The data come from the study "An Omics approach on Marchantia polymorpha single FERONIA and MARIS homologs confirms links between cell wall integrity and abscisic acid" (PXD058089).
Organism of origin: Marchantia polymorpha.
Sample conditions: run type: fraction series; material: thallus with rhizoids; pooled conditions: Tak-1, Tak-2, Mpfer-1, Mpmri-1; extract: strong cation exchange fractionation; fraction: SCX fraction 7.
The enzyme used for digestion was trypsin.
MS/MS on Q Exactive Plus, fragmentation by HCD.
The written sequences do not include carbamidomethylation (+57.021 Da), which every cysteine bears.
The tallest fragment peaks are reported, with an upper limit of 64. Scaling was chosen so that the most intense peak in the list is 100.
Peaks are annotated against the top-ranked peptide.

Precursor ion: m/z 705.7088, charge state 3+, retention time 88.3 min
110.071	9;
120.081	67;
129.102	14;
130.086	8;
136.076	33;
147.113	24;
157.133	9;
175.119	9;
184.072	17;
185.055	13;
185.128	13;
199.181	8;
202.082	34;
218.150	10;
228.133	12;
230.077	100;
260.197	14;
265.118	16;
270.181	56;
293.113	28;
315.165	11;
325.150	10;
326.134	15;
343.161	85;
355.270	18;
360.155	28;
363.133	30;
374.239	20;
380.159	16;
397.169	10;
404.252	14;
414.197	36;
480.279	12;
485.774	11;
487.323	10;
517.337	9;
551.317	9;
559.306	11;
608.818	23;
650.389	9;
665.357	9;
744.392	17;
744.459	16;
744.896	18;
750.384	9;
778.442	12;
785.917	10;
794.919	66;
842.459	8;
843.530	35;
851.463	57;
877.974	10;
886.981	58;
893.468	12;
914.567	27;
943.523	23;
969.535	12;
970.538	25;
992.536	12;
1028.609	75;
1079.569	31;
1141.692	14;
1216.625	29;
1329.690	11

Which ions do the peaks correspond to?
147.11 (y1), 260.20 (y2), 374.24 (y3), 487.32 (y4), 650.39 (y5), 778.44 (y6), 893.47 (y7), 992.54 (y8), 1079.57 (y9), 1216.63 (y10), 608.82 (y10²⁺), 665.36 (y11²⁺), 744.39 (y13²⁺), 794.92 (y14²⁺), 851.46 (y15²⁺), 886.98 (y16²⁺), 943.52 (y17²⁺), 230.08 (b2), 343.16 (b3), 414.20 (b4), 129.10 (y1-H2O), 130.09 (y1-NH3), 785.92 (y14-H2O²⁺), 842.46 (y15-H2O²⁺), 877.97 (y16-H2O²⁺), 325.15 (b3-H2O), 326.13 (b3-NH3), 397.17 (b4-NH3), 202.08 (a2), 315.17 (a3), 157.13 (int LA-CO), 185.13 (int LA), 228.13 (int LN), 110.07 (imm. H), 136.08 (imm. Y), 744.90 (y13²⁺+i)

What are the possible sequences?
1. NDLAITGTLHSVDQYLNIK (very strong)